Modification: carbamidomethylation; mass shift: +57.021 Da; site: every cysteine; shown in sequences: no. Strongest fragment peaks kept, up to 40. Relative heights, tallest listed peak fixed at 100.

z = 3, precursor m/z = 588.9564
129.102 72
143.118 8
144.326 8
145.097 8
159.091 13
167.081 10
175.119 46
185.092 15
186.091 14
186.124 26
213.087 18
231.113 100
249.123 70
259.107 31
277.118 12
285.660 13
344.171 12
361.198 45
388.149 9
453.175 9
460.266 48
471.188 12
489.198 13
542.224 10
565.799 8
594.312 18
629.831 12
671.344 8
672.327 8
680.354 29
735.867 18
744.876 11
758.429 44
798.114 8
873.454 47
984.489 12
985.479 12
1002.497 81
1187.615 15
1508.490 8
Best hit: EFETAGKEDGLQVWR, 0.99
Molecular formula: C78H117N21O26; Theoretical neutral mass: 1763.8479 Da; Intensity explained: 67%; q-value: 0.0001
Identified fragments:
y8	1002.497
a2	249.123
y3	460.266
y7	873.454
y1	175.119
y2	361.198
y6	758.429
b2-H2O	259.107
y12++	680.354
internal-GK	186.124
y10++	594.312
y13-H2O++	735.867
y10	1187.615
immonium W	159.091
b4-H2O	489.198
y8-NH3	985.479
y8-H2O	984.489
b2	277.118
y11++	629.831
y2-NH3	344.171
y13++	744.876
b3-H2O	388.149
y9++	565.799
y12-H2O++	671.344

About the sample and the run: The biological material was derived from Sparus aurata. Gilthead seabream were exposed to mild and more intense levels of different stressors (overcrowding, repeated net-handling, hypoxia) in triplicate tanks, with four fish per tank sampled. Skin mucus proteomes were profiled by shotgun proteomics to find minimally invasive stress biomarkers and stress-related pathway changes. Skin mucus diluted, solubilised with DTT/EDTA buffer, cleaned up with a 2D clean-up kit, SP3 preparation, trypsin/LysC digestion; nanoLC C18 (50 cm) on Q Exactive, positive DDA top-10 HCD. Experimental condition: material: skin mucus; treatment: hypoxia. The digest was prepared with trypsin. Tandem mass spectra were obtained on Q Exactive.